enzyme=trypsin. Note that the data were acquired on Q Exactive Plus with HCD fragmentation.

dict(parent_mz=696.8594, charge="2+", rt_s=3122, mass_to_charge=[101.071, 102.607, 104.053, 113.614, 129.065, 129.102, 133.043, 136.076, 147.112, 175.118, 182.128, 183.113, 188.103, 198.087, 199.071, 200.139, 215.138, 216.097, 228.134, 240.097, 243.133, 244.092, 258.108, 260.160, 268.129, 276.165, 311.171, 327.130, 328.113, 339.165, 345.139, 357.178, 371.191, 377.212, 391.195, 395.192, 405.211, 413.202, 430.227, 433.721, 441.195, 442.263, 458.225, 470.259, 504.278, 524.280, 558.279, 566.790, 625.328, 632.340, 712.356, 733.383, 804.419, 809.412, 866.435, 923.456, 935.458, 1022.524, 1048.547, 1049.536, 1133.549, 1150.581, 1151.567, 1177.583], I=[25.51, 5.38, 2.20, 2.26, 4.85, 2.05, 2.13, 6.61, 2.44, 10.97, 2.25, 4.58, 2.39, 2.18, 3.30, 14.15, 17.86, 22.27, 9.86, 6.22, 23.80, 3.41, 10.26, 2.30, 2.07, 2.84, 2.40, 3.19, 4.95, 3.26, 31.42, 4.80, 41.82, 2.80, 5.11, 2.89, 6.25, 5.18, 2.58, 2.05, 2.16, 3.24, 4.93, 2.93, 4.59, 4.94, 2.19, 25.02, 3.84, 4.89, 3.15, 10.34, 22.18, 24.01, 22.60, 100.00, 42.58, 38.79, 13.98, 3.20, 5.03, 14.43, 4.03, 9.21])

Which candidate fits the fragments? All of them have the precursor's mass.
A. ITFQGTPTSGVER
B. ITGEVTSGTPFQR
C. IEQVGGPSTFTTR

IEQVGGPSTFTTR, choice C.

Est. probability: 99%
Assigned peaks:
mz,ion
101.071,Imm-Q
175.118,y(1)
200.139,int QV-CO
215.138,a(2)
228.134,int QV
240.097,int EQ-H2O
243.133,b(2)
258.108,int EQ
276.165,y(2)
311.171,int VGGP
339.165,int EQV-H2O
357.178,int EQV
371.191,b(3)
377.212,y(3)
405.211,y(7)²⁺
433.721,y(8)²⁺
442.263,a(4)
470.259,b(4)
524.280,y(4)
566.790,y(11)-H2O²⁺
625.328,y(5)
712.356,y(6)
809.412,y(7)
866.435,y(8)
923.456,y(9)
1022.524,y(10)
1133.549,y(11)-NH3
1150.581,y(11)
Another precursor seems to contribute: TNEIMATQISER/2 at m/z 696.84, with b(2) 216.097, b(3) 345.139, y(3) 391.195, b(4) 458.225, y(4) 504.278, y(6) 733.383, y(7) 804.419, y(8) 935.458, y(9) 1048.547, y(10) 1177.583